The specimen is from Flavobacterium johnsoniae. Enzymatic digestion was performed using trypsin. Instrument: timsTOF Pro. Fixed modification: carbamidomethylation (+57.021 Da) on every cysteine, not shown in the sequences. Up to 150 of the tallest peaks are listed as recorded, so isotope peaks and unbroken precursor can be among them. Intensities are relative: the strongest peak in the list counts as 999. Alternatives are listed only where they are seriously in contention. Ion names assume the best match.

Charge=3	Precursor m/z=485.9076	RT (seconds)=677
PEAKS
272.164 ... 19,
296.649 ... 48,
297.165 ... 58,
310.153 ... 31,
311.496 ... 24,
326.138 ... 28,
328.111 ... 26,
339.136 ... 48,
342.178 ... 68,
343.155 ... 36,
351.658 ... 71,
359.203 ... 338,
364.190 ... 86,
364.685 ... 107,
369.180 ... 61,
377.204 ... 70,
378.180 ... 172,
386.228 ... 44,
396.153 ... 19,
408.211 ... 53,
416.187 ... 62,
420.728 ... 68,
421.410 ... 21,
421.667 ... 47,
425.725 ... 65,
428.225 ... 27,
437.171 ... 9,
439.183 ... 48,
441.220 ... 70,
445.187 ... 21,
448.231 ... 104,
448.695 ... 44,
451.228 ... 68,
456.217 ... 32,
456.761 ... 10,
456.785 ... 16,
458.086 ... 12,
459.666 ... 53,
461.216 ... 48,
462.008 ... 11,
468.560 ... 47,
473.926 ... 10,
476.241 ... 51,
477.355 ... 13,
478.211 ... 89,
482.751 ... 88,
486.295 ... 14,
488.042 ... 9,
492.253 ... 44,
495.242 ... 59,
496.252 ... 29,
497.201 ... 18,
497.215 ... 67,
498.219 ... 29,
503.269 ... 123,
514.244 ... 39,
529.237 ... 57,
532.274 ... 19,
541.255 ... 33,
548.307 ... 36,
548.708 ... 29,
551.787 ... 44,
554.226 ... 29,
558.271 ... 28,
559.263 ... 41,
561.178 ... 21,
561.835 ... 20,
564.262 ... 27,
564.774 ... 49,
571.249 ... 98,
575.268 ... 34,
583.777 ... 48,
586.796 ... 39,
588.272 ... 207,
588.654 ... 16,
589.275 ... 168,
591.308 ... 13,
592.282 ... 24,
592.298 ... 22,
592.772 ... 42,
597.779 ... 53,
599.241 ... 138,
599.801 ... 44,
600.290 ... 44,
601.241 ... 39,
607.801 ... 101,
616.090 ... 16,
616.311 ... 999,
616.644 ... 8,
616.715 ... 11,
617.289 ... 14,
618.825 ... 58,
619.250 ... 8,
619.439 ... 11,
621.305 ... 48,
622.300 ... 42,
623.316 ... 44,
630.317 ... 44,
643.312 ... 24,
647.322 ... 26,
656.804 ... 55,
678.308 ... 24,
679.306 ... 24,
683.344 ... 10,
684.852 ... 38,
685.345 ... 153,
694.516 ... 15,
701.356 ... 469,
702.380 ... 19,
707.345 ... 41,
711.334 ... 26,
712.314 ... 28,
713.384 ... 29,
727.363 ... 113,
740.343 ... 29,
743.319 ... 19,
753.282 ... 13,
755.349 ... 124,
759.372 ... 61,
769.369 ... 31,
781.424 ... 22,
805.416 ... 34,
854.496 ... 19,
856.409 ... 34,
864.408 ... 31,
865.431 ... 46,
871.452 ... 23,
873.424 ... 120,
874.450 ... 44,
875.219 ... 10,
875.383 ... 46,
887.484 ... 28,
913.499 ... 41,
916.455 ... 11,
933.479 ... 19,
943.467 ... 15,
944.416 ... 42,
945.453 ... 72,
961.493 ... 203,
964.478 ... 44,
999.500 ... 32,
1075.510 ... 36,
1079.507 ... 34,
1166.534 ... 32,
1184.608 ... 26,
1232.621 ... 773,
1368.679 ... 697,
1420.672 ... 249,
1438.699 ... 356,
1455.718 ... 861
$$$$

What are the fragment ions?
mz,ion
359.203,y3
588.272,y5
701.356,y6
864.408,y7
616.311,y10(2+)
1368.679,y11
684.852,y11(2+)
339.136,b3
495.242,b4
592.298,b5
296.649,b5(2+)
755.349,b6
378.180,b6(2+)
592.772,b10(2+)
342.178,y3-17
456.217,y4-18
571.249,y5-17
683.344,y6-18
943.467,y8-18
607.801,y10-17(2+)
478.211,b4-17
575.268,b5-17
369.180,b6-18(2+)
425.725,b7-18(2+)
964.478,b8-18
1079.507,b9-18
1166.534,b10-18
583.777,b10-18(2+)
727.363,a6
408.211,internal HNR

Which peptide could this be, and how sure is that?
SHNRPYLNDSPR (99%)